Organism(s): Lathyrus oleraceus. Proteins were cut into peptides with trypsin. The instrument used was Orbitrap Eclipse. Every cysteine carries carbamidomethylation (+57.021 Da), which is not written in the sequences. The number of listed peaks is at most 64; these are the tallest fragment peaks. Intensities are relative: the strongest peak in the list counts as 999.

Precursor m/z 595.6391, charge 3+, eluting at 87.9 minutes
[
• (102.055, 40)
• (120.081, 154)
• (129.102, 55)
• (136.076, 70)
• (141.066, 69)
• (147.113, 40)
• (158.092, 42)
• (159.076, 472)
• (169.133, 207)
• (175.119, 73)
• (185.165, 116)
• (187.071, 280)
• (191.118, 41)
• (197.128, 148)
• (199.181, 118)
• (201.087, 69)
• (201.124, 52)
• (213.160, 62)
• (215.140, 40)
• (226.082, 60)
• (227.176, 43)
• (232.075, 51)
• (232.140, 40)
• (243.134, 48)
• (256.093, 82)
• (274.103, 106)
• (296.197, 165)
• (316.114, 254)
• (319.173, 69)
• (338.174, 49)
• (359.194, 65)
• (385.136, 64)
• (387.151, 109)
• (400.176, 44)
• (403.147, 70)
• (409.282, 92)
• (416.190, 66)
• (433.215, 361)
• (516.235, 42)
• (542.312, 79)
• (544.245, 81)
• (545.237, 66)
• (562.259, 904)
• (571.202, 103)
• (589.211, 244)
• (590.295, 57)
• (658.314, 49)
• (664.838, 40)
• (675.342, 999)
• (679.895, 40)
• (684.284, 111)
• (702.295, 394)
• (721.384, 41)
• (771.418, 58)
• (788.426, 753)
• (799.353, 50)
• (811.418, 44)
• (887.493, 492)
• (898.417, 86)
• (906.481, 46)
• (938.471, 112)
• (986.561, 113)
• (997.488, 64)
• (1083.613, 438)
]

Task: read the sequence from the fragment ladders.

Charge 3+ and m/z 595.6391 put the neutral mass of the precursor at 1783.895 Da.

y ions in order from the C-terminus, measured from water plus a proton (19.018):
y1 175.119: +156.101 = R
y2 232.140: +57.021 = G
y3 319.173: +87.033 = S
y4 433.215: +114.042 = N
y5 562.259: +129.044 = E
y6 675.342: +113.083 = L/I
y7 788.426: +113.084 = L/I
y8 887.493: +99.067 = V
y9 986.561: +99.068 = V
y10 1083.613: +97.052 = P
The last y ion falls 701.29 short of MH+, which corresponds to an unresolved gap

b ladder, read from the N-terminal end, beginning with a proton (1.007):
b(n) 187.071: +186.064 = maybe W, or A + D, or E + G; order not shown
b(n) 316.114: +129.043 = a gap consistent with E
b(n) 387.151: +71.037 = A
b(n) 589.211: +202.060 = maybe A + M, or D + S; order not shown
b(n) 702.295: +113.084 = L/I
b(n) 799.353: +97.058 = P
b(n) 898.417: +99.064 = V
b(n) 997.488: +99.071 = V

Putting the steps together: (186.064 Da)(129.043 Da)A(202.060 Da)LPVVLLENSGR. This is not a full sequence. Any L could be I.

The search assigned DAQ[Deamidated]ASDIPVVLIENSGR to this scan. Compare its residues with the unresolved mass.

186.064: DA, 186.064 by calculation
129.043: Q[Deamidated], 129.043 by calculation
202.060: SD, 202.059 by calculation
Its calculated mass is 1783.895 Da, and the precursor gives 1783.895.

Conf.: very strong, 99%
Explained peaks: 102.06 = immonium E | 158.09 = y1-NH3 | 159.08 = a2 | 169.13 = internal PV-CO | 175.12 = y1 | 185.17 = internal VL-CO | 187.07 = b2 | 197.13 = internal PV | 199.18 = internal LI-CO | 201.09 = internal AQ[Deamidated] | 213.16 = internal VL | 215.14 = internal IE-CO | 227.18 = internal LI | 232.14 = y2 | 243.13 = internal IE | 256.09 = internal ASD-H2O | 274.10 = internal ASD | 296.20 = internal PVV | 316.11 = b3 | 319.17 = y3 | 338.17 = y6 2+ | 387.15 = b4 | 403.15 = internal Q[Deamidated]ASD | 409.28 = internal IPVV | 416.19 = y4-NH3 | 433.22 = y4 | 542.31 = y10 2+ | 544.25 = y5-H2O | 545.24 = y5-NH3 | 562.26 = y5 | 571.20 = b6-H2O | 589.21 = b6 | 658.31 = y6-NH3 | 675.34 = y6 | 684.28 = b7-H2O | 702.30 = b7 | 788.43 = y7 | 799.35 = b8 | 887.49 = y8 | 898.42 = b9 | 986.56 = y9 | 997.49 = b10 | 1083.61 = y10